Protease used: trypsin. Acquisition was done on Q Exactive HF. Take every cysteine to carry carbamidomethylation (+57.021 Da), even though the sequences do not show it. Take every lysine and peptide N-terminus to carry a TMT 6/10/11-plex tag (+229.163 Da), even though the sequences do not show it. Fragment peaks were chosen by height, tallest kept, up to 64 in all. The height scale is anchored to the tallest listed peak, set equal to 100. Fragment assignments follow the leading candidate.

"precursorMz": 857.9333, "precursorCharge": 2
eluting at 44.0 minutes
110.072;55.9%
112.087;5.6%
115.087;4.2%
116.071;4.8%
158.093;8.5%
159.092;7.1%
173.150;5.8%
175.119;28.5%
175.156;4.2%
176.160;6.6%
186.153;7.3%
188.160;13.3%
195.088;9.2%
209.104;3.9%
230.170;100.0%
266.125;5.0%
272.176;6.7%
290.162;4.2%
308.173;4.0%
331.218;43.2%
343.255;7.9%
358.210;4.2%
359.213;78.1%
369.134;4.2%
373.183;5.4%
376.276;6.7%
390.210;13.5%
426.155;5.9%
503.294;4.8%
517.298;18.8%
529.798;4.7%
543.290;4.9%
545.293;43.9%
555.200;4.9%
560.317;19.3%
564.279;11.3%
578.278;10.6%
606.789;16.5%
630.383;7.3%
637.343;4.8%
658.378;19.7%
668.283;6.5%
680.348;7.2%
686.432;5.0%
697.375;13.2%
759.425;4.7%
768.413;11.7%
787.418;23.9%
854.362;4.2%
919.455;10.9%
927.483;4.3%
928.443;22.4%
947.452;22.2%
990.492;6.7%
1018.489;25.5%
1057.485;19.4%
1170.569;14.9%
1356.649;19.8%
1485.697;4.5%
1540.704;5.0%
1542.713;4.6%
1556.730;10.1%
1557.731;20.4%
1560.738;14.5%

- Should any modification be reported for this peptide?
  No modifications to list.

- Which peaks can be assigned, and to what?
  175.119 = y1, 390.210 = y4, 503.294 = y5, 560.317 = y6, 697.375 = y7, 768.413 = y8, 928.443 = y9, 1057.485 = y10, 1170.569 = y11, 1356.649 = y12, 359.213 = b1, 545.293 = b2, 658.378 = b3, 787.418 = b4, 947.452 = b5, 1018.489 = b6, 578.278 = b7(2+), 606.789 = b8(2+), 158.093 = y1-17, 373.183 = y4-17, 543.290 = y6-17, 680.348 = y7-17, 331.218 = a1, 517.298 = a2, 630.383 = a3, 759.425 = a4, 919.455 = a5, 990.492 = a6, 195.088 = int HG, 209.104 = int AH, 266.125 = int AHG, 308.173 = int HGI, 369.134 = int CAH, 426.155 = int CAHG, 110.072 = imm H, 112.087 = imm R-17, 159.092 = imm W, 230.170 = intact tag

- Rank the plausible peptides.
  * EWIECAHGIGGTR | confident, 99%